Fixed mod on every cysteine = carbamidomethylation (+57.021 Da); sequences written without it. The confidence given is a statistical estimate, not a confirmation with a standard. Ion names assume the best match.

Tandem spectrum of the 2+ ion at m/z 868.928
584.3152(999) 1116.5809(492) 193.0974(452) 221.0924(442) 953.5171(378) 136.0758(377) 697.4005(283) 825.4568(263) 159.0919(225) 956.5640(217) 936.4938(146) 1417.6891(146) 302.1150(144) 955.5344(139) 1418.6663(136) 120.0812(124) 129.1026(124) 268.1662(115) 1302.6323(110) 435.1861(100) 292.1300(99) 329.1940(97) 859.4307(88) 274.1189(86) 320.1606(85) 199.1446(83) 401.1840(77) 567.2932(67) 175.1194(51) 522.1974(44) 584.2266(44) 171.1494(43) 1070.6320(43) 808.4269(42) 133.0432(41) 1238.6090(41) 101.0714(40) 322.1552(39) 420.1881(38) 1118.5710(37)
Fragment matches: {"101.0714": "imm Q", "136.0758": "imm Y", "159.0919": "imm W", "175.1194": "y1", "193.0974": "a2", "221.0924": "b2", "268.1662": "int. LPG", "274.1189": "int. DW-CO", "292.1300": "int. YQ", "302.1150": "int. DW", "320.1606": "b3", "329.1940": "y3", "401.1840": "int. VDW", "420.1881": "int. YQQ", "435.1861": "b4", "567.2932": "y6-NH3", "584.3152": "y6", "697.4005": "y7", "808.4269": "y8-NH3", "825.4568": "y8", "936.4938": "y9-NH3", "953.5171": "y9", "1116.5809": "y10", "1417.6891": "y12"}
Proposed peptide: GYVDWYQQLPGTGPR
Conf.: confident, 99%
Modified residues: none
Bond coverage: 10 of 14

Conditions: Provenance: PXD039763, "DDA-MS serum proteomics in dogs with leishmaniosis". In terms of species, the sample is from Canis lupus familiaris. Sample conditions: material: serum; extract: SCX elution 100 mM NH4HCO3. Protease used: trypsin. Spectra from Q Exactive.